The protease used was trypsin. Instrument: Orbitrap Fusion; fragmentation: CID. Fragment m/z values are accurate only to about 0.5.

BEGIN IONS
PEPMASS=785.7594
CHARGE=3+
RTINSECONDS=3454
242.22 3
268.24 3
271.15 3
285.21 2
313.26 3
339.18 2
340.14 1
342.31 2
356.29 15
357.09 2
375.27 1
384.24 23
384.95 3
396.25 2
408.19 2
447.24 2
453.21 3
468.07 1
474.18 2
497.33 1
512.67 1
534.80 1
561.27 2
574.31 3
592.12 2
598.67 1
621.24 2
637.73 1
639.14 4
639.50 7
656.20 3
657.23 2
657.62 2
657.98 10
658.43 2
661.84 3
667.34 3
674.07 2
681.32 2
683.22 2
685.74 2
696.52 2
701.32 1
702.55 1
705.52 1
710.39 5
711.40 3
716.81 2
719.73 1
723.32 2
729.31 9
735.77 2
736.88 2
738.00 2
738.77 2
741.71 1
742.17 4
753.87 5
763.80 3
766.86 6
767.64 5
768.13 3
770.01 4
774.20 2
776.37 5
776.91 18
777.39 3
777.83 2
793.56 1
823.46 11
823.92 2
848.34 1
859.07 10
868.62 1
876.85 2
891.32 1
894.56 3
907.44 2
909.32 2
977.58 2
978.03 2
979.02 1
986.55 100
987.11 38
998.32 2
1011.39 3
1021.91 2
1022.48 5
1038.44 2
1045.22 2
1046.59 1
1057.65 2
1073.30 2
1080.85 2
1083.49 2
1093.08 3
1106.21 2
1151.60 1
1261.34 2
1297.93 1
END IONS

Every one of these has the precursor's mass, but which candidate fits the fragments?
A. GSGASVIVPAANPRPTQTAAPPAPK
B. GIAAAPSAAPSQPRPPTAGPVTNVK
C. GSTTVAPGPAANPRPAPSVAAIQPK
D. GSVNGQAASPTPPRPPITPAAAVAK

B - GIAAAPSAAPSQPRPPTAGPVTNVK. Matched b and y ions by option: 6 for A, 18 for B, 4 for C and 3 for D.

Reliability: 99%
Peak identities: {"b3": 242.22, "b4": 313.26, "b5": 384.24, "y13++": 667.34, "b9": 710.39, "b9 M+1": 711.40, "y23+++": 729.31, "b17-H2O++": 776.91, "y16++": 823.46, "y17++": 859.07, "y20++": 986.55, "b12": 1022.48, "y22++": 1057.65, "y23++": 1093.08}